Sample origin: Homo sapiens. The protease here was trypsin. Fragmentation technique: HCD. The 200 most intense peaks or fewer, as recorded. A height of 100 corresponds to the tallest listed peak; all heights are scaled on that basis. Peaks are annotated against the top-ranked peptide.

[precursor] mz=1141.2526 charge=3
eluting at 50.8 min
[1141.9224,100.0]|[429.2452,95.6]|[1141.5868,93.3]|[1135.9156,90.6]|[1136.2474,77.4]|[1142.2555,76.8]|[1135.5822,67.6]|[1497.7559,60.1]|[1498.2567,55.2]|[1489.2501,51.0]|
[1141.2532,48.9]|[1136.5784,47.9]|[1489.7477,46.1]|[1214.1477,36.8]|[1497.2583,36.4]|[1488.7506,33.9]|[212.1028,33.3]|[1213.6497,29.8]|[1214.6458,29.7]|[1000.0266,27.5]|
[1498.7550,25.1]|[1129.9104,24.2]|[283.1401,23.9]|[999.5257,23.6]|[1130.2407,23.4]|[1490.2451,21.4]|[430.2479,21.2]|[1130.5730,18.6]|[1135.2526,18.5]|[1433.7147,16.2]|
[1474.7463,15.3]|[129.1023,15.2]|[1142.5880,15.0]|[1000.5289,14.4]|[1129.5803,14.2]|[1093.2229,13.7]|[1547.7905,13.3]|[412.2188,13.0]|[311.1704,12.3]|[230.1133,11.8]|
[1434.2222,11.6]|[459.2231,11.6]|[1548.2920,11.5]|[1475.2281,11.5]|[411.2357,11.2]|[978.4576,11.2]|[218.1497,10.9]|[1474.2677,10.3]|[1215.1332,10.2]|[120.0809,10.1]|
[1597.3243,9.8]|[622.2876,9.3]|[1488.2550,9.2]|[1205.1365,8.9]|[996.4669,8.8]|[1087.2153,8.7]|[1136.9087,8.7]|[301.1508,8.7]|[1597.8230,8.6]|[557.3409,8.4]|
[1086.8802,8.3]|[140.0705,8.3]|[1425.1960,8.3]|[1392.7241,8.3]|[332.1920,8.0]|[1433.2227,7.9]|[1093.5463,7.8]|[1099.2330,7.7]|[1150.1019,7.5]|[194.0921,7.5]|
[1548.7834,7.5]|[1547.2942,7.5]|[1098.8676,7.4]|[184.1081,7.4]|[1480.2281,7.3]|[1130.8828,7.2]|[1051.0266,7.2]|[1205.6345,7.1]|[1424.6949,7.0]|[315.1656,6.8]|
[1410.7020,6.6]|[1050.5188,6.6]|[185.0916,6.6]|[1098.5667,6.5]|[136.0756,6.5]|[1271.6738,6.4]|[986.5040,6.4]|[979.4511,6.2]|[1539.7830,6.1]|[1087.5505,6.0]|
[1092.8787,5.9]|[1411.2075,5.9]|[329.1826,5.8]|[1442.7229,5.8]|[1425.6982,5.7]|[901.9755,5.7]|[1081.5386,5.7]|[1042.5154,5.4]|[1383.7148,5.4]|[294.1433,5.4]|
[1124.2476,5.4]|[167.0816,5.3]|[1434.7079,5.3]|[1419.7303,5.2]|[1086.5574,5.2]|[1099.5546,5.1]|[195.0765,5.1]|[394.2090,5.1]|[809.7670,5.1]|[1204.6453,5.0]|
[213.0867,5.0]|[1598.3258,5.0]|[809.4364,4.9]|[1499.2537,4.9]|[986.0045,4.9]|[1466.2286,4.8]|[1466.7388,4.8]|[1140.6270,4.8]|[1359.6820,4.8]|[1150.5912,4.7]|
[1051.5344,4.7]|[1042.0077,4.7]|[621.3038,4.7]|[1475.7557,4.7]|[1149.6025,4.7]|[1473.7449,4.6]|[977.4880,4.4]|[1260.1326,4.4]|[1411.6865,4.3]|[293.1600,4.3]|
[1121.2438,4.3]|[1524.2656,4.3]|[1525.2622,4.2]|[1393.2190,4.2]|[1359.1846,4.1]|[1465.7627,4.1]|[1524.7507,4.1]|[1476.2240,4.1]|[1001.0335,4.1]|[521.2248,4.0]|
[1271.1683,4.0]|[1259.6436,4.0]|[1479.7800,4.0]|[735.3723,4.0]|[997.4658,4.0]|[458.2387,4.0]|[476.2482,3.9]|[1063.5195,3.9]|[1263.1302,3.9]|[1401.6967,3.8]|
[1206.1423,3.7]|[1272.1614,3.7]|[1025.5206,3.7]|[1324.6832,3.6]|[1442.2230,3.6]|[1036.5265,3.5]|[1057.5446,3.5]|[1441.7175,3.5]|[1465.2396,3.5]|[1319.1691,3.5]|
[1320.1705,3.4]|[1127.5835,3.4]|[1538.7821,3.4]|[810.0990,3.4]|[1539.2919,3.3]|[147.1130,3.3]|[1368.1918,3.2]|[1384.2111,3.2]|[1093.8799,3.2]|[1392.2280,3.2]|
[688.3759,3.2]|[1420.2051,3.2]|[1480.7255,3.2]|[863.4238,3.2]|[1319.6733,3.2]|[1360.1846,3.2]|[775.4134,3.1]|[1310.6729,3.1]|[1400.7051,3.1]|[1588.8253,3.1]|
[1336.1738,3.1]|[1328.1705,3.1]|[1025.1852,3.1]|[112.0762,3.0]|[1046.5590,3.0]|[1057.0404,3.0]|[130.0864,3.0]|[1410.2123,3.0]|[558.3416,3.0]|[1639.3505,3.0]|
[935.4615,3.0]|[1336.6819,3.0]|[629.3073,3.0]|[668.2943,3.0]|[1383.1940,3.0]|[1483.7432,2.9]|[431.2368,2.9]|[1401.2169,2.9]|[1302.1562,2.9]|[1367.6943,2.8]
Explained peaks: [(120.0809, "immonium F"), (129.1023, "y1-H2O"), (130.0864, "y1-NH3"), (136.0756, "immonium Y"), (147.1130, "y1"), (212.1028, "b2-H2O"), (213.0867, "b2-NH3"), (218.1497, "y2"), (230.1133, "b2"), (283.1401, "int PNA"), (311.1704, "b3-H2O"), (315.1656, "y3-NH3"), (329.1826, "b3"), (332.1920, "y3"), (411.2357, "y4-H2O"), (412.2188, "y4-NH3"), (429.2452, "y4"), (430.2479, "y4 13C"), (458.2387, "b4-H2O"), (459.2231, "b4-NH3"), (476.2482, "b4"), (521.2248, "int YLED"), (557.3409, "y5"), (558.3416, "y5 13C"), (621.3038, "b5-H2O"), (622.2876, "b5-NH3"), (688.3759, "y6"), (735.3723, "b6-NH3"), (775.4134, "y7"), (863.4238, "b7-H2O"), (977.4880, "b16-NH3++"), (978.4576, "b8-H2O"), (986.0045, "b16++"), (986.5040, "b16++ 13C"), (996.4669, "b8"), (997.4658, "b8 13C"), (1042.0077, "b17-NH3++"), (1042.5154, "b17-NH3++ 13C"), (1046.5590, "y10"), (1050.5188, "b17++"), (1051.0266, "b17++ 13C"), (1051.5344, "b17++ 13C2"), (1098.5667, "b18-NH3++"), (1135.2526, "parent-H2O+++"), (1135.5822, "parent-NH3+++"), (1135.9156, "parent-NH3+++ 13C"), (1136.2474, "parent-NH3+++ 13C2"), (1136.5784, "parent-NH3+++ 13C3"), (1141.2532, "parent+++"), (1141.5868, "parent+++ 13C"), (1141.9224, "parent+++ 13C2"), (1142.2555, "parent+++ 13C3"), (1204.6453, "y21-H2O++"), (1205.1365, "y21-NH3++"), (1205.6345, "y21-NH3++ 13C"), (1206.1423, "y21-NH3++ 13C2"), (1213.6497, "y21++"), (1214.1477, "y21++ 13C"), (1214.6458, "y21++ 13C2"), (1271.1683, "y22++"), (1271.6738, "y22++ 13C"), (1359.1846, "b23-NH3++"), (1359.6820, "b23-NH3++ 13C"), (1360.1846, "b23-NH3++ 13C2"), (1367.6943, "b23++"), (1368.1918, "b23++ 13C"), (1383.7148, "y24-NH3++"), (1384.2111, "y24-NH3++ 13C"), (1392.2280, "y24++"), (1392.7241, "y24++ 13C"), (1393.2190, "y24++ 13C2"), (1424.6949, "b24-NH3++"), (1425.1960, "b24-NH3++ 13C"), (1425.6982, "b24-NH3++ 13C2"), (1433.2227, "b24++"), (1433.7147, "b24++ 13C"), (1434.2222, "b24++ 13C2"), (1465.2396, "y25-NH3++"), (1473.7449, "y25++"), (1488.2550, "b25-H2O++"), (1488.7506, "b25-NH3++"), (1489.2501, "b25-NH3++ 13C"), (1489.7477, "b25-NH3++ 13C2"), (1490.2451, "b25-NH3++ 13C3"), (1497.2583, "b25++"), (1497.7559, "b25++ 13C"), (1498.2567, "b25++ 13C2"), (1498.7550, "b25++ 13C3"), (1538.7821, "y26-NH3++"), (1539.2919, "y26-NH3++ 13C"), (1539.7830, "y26-NH3++ 13C2"), (1547.2942, "y26++"), (1547.7905, "y26++ 13C"), (1548.2920, "y26++ 13C2"), (1548.7834, "y26++ 13C3")]
Candidate sequences:
#1 QTVFYLEDYLTVRRGEEIYGTISMKPNAK - secure
Protein match: Protein arginine N-methyltransferase 8 (PRMT8, Q9NR22) | Location: 337-365 | Precursor neutral mass: 3420.736 Da